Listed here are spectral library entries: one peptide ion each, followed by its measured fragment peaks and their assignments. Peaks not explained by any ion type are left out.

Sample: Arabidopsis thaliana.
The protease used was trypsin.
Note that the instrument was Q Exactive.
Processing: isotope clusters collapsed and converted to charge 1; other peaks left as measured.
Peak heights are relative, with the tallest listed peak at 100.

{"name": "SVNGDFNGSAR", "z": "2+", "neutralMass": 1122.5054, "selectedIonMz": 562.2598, "mz": [120.0804, 159.1122, 172.0710, 175.1183, 187.1070, 216.0971, 287.0976, 358.1736, 390.2090, 504.2503, 651.3178, 766.3465, 806.3422, 823.3661, 920.3830, 937.4088], "intensity": [3, 40, 5, 2, 8, 7, 5, 1, 11, 13, 38, 13, 1, 40, 23, 100], "ion": ["F immonium", "a2", "int NG", "y1", "b2", "int GSA", "int NGD", "b4", "y4", "y5", "y6", "y7", "y8-NH3", "y8", "y9-NH3", "y9"]}
Reliability: secure

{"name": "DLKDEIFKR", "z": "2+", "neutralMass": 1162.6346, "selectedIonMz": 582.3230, "mz": [120.0801, 175.1178, 201.1220, 229.1156, 450.2801, 472.2360, 573.3145, 692.4059, 807.4299, 935.5257, 1048.6091, 1163.6346], "intensity": [1, 4, 12, 1, 2, 2, 3, 11, 38, 46, 26, 100], "ion": ["F immonium", "y1", "a2", "b2", "y3", "b4", "parent-H2O(2+)", "y5", "y6", "y7", "y8", "parent"]}
Reliability: secure